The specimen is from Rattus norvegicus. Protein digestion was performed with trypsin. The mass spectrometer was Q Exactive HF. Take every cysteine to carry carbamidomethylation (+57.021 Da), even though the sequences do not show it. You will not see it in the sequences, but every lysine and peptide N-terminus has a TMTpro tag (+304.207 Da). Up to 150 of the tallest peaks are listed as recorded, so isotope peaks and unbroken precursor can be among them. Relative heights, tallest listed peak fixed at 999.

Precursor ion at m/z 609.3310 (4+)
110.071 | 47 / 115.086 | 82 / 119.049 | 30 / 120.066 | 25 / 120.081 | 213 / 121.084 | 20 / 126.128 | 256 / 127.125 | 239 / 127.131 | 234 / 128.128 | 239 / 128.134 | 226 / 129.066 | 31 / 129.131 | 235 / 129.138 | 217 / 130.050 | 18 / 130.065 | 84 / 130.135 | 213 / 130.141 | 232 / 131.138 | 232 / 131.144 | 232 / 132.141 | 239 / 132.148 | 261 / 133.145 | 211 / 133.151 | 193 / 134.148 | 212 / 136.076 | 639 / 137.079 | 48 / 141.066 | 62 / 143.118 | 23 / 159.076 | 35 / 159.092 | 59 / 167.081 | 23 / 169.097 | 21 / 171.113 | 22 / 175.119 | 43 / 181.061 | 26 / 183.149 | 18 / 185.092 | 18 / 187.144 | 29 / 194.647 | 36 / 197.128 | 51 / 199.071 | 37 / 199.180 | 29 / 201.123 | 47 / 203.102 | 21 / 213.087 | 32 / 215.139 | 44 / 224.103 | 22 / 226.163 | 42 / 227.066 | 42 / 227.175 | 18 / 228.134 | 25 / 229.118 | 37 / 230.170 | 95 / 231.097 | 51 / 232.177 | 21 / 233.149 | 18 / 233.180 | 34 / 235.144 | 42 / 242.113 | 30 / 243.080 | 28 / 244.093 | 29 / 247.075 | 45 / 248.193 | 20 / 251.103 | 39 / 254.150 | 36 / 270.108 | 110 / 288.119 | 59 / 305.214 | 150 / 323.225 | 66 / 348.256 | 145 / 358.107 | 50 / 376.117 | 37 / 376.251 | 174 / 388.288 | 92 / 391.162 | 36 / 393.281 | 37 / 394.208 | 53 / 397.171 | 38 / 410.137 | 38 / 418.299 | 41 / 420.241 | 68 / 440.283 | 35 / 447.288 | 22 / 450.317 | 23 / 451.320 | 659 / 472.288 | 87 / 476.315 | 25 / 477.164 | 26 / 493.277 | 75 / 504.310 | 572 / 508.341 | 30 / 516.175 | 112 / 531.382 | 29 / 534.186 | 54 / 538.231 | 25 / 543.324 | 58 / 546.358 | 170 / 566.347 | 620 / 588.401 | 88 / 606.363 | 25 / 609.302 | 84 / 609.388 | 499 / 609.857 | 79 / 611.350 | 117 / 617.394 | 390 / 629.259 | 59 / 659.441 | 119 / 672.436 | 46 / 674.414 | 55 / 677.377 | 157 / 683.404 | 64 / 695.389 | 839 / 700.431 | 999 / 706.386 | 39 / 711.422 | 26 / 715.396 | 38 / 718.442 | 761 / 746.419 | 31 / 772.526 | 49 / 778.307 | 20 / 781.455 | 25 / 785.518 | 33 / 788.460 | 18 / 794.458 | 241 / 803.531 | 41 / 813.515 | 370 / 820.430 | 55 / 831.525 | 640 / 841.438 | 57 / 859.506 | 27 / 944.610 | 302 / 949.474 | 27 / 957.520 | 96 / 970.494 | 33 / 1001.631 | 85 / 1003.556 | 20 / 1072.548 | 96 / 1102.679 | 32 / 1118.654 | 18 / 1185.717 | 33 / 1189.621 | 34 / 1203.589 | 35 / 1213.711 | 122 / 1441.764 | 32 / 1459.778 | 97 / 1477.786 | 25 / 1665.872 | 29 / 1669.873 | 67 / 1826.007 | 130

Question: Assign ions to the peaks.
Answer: y1 = 451.320, y1(2+) = 226.163, y2 = 566.347, y3 = 695.389, y4 = 794.458, y5 = 957.520, y6 = 1072.548, y7 = 1203.589, b1 = 376.251, b2 = 504.310, b3 = 617.394, b4 = 718.442, b5 = 831.525, b6 = 944.610, b7 = 1001.631, b8 = 1102.679, b11 = 1477.786, y3-H2O = 677.377, b4-H2O = 700.431, b5-H2O = 813.515, b9-H2O = 1213.711, b11-H2O = 1459.778, a1 = 348.256, a2 = 476.315, a5 = 803.531, internal GT-H2O = 141.066, internal LG-CO = 143.118, internal GT = 159.076, internal LG = 171.113, internal LT-CO = 187.144, internal LT-H2O = 197.128, internal LL-CO = 199.180, internal VE-CO = 201.123, internal TE-CO = 203.102, internal TE-H2O = 213.087, internal LT = 215.139, internal LL = 227.175, internal VE = 229.118, internal TE = 231.097, internal MD = 247.075, internal GTE-H2O = 270.108, internal GTE = 288.119, internal EMD-H2O = 358.107, internal EMD = 376.117, internal MDY = 410.137, internal TEMD = 477.164, immonium Y = 136.076, intact tag = 305.214, tag reporter = 126.128, tag reporter = 127.125, tag reporter = 127.131, tag reporter = 128.128, tag reporter = 128.134, tag reporter = 129.131, tag reporter = 129.138, tag reporter = 130.135, tag reporter = 130.141, tag reporter = 131.138, tag reporter = 131.144, tag reporter = 132.141, tag reporter = 132.148, tag reporter = 133.145, tag reporter = 133.151, tag reporter = 134.148, immonium Y+i = 137.079

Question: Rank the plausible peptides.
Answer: AQLTLLGTEMDYVEDK [0.99]

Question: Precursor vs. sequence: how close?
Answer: The calculated m/z equals 609.3312; accordingly, the error equals -0.4 ppm.

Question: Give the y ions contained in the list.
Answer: y1, y2, y3, y4, y5, y6 and y7.

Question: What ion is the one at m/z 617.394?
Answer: m/z 617.394, ion b3, the first 3 residues (AQL), charge 1+.